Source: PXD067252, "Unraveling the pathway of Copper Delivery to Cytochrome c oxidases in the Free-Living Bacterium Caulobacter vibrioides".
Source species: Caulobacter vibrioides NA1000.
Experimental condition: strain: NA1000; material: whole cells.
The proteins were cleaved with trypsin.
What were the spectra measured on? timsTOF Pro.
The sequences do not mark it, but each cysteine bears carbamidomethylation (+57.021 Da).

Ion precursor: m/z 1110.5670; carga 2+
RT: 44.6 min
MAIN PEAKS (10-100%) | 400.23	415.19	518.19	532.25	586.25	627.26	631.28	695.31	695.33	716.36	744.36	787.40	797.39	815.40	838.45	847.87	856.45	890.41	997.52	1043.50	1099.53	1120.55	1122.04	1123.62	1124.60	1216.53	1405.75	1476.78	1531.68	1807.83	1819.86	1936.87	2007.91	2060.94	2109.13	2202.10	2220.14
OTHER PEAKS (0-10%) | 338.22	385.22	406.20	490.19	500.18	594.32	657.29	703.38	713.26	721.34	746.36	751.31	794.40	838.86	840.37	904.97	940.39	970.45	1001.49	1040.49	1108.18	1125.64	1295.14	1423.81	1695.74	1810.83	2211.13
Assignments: 400.23 y4; 856.45 y8; 1123.62 y11; 1405.75 y14; 703.38 y14++; 1476.78 y15; 518.19 b5; 631.28 b6; 744.36 b7; 815.40 b8; 838.45 y8-H2O; 500.18 b5-H2O; 797.39 b8-H2O; 716.36 a7; 787.40 a8; 2220.14 precursor
Proposed peptide: N[Deamidated]GDMVLLAPGQPGIIDEVPAGR [fairly confident, 85%]
Modifications: deamidation on N1
Theoretical neutral mass: 2219.1256 Da
Precursor error: -2.8 ppm
Cleavages seen: 7 of 21
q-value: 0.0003
Source protein: Metal-dependent hydrolase (CCNA_02012, A0A0H3C8R5)
Position in protein: 421-442
Precursor neutral mass: 2219.119 Da